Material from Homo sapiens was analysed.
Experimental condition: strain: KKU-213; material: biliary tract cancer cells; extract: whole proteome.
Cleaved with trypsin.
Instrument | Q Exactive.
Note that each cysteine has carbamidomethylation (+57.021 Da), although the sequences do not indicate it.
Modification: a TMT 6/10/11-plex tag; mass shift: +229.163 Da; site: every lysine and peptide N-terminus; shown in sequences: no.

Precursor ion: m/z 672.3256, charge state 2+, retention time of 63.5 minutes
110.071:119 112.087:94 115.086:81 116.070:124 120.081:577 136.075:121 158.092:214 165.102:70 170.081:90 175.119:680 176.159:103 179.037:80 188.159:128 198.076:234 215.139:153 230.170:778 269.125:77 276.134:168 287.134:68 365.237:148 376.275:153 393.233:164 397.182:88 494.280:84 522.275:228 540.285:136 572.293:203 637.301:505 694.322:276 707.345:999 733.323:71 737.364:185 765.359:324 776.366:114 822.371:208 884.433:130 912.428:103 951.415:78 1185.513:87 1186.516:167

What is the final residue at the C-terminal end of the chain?
Arginine (R).

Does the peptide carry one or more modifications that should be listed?
Modifications to report: none.

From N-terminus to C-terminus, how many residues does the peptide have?
Number of residues: 8.

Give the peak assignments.
imm. R-NH3 112.087, imm. F 120.081, imm. Y 136.075, y1-NH3 158.092, y1 175.119, cleaved tag 230.170, y2-NH3 287.134, a1 365.237, b1 393.233, a2 494.280, b2 522.275, a4 737.364, b4 765.359, y6 822.371, a5 884.433, b5 912.428, y7 951.415

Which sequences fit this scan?
- YEENFQER (0.99)

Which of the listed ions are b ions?
b1, b2, b4 and b5.

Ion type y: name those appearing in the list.
y1, y6 and y7.

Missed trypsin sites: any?
No.

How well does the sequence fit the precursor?
Calc. m/z 672.3251, error +0.8 ppm.